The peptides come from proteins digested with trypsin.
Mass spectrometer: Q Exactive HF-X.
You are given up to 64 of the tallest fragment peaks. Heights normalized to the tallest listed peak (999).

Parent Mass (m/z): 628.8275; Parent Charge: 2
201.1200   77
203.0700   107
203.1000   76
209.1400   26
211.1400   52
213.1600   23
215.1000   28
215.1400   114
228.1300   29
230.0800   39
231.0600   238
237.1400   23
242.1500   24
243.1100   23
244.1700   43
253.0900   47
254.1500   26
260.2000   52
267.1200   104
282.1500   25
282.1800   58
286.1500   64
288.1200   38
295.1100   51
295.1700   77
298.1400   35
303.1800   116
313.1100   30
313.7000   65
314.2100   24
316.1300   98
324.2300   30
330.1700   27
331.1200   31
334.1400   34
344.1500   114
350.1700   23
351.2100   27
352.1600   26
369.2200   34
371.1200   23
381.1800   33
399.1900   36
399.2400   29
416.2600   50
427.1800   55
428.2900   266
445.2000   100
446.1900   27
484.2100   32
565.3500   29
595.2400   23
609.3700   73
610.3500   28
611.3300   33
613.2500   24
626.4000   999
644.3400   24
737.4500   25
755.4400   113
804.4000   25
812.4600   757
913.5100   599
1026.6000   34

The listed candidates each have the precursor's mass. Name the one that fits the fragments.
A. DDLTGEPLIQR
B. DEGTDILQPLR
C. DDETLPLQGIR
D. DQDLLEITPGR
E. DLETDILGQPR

Candidate A. Counting the matched b and y ions gives 11 for A, 2 for B, 2 for C, 0 for D and 0 for E.

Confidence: very high, 99%
Annotated peaks:
303.18: y2
416.26: y3
626.40: y5
313.70: y5²⁺
755.44: y6
812.46: y7
913.51: y8
1026.60: y9
231.06: b2
344.15: b3
445.20: b4
286.15: y2-NH3
399.24: y3-NH3
609.37: y5-NH3
369.22: y6-H2O²⁺
427.18: b4-H2O
484.21: b5-H2O
613.25: b6-H2O
203.07: a2
215.14: internal LT
242.15: internal IQ
288.12: internal TGE
324.23: internal PLI